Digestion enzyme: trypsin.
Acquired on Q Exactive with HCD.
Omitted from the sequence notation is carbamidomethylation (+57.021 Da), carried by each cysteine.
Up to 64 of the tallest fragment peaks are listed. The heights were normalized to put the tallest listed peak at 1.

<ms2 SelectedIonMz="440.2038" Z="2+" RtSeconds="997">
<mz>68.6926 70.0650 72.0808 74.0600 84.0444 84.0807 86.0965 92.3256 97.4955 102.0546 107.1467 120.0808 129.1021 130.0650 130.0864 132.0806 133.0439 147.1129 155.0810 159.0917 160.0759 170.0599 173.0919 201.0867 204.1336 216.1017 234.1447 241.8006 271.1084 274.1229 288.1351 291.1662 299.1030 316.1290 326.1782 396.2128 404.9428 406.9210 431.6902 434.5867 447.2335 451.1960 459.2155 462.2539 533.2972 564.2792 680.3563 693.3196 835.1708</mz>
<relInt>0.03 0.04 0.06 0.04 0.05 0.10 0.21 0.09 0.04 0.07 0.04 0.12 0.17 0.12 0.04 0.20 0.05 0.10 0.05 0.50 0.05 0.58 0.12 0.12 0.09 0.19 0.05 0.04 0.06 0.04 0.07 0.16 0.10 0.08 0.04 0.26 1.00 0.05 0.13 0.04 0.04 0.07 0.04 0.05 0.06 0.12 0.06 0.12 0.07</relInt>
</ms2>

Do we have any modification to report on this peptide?
No modifications to list.

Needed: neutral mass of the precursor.
878.393 Da, the result of (m/z minus 1.00728) times 2.

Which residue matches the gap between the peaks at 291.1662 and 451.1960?
The peaks are 160.0298 apart, matching cysteine (C) with carbamidomethylation with residue mass 160.0306.

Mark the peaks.
84.0444 imm(E-H2O) | 84.0807 imm(K-NH3) | 86.0965 imm(L/I) | 102.0546 imm(E) | 129.1021 y1-H2O+ | 130.0864 y1-NH3+ | 133.0439 imm(C(cam)) | 147.1129 y1+ | 159.0917 imm(W) | 204.1336 y2+ | 288.1351 a2+ | 291.1662 y3+ | 316.1290 b2+ | 431.6902 precursor-NH3++ | 451.1960 y4+ | 564.2792 y5+ | 693.3196 y6+

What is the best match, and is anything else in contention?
{"WELCSGK": 0.99}

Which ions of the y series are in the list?
y1, y2, y3, y4, y5 and y6.

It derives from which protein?
Serine carboxypeptidase-like 20 (SCPL20, Q8L7B2, Arabidopsis thaliana), residues 383 to 389 (shared; other genes: 4).

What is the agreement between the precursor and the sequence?
The calculated value is m/z 440.2051, and the resulting error is -2.9 ppm.

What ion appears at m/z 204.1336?
Ion: y2+. m/z: 204.1336. Corresponds to the last 2 residues (GK), charge 1+.